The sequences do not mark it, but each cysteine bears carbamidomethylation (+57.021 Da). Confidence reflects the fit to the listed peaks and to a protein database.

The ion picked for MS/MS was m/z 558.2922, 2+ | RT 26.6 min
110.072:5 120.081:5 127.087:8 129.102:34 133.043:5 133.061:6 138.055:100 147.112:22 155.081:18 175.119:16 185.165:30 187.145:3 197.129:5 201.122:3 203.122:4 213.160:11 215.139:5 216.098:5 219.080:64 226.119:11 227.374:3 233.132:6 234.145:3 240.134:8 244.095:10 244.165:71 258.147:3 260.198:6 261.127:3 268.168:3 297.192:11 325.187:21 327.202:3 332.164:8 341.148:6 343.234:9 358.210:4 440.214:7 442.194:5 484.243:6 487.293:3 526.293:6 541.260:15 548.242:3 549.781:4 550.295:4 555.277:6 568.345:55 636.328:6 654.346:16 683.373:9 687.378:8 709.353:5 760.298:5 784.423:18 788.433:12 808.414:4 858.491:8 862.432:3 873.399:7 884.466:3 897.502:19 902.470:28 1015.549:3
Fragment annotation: 147.112 y1+ +K; 244.165 y2+ +P; 343.234 y3+ +V; 568.345 y6+ +PGA; 683.373 y7+ +D; 784.423 y8+ +T; 897.502 y9+ +L; 219.080 b2+ +AM(+15.99); 332.164 b3+ +L; 548.242 b5+ +TD; 129.102 y1-H2O+; 155.081 b2-CH4SO+; 268.168 b3-CH4SO+; 484.243 b5-CH4SO+; 709.353 b8-CH4SO+; 526.293 precursor-CH4SO++; 549.781 precursor-NH3++; 226.119 internal-PGA; 325.187 internal-PGAV; 341.148 internal-DPGA
Peptide call: AM(+15.99)LTDPGAVPK
Posterior probability: 0.99
Lower-ranked matches: none in contention
Precursor mass error: +0.5 ppm; Backbone bonds with an ion: 7 of 10; Protein match: Palmitoyltransferase ZDHHC3 (ZDHHC3, Q9NYG2); Protein's organism: Homo sapiens; Measured neutral mass: 1114.570 Da
Likely interfering peptide: VLNTEANVVR/2 at m/z 557.81, with 175.119 y1+; 213.160 b2+; 327.202 b3+; 687.378 y6+; 902.470 y8+; 1015.549 y9+

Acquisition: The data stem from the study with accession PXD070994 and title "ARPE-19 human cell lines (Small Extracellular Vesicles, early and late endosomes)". Organism: Homo sapiens. Sample details: strain: ARPE-19; material: late endosomes; genotype: wild type. Cleaved with trypsin. Measured on Q Exactive HF.